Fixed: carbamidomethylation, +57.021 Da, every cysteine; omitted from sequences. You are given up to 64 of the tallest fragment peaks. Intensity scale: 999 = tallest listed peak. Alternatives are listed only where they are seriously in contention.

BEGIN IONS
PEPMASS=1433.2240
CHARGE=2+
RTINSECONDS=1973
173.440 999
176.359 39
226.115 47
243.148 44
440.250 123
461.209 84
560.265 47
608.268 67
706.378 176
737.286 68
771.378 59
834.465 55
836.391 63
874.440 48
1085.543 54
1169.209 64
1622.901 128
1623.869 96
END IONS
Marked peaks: 440.250 -> internal-PTLQ, 608.268 -> b5, 706.378 -> y6, 834.465 -> y7, 836.391 -> b7, 1622.901 -> y14
Call: DSNKYEVYMLPTLQVSYKPTDFVK
Confidence in the match: 60%
Other candidates: none of these, 40%

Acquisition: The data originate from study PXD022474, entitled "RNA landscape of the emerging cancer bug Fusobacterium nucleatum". The origin of the sample is Fusobacterium nucleatum subsp. nucleatum ATCC 23726. Recorded for this sample: strain: ATCC 23726. Protease used: trypsin. Measured on Orbitrap Fusion (HCD).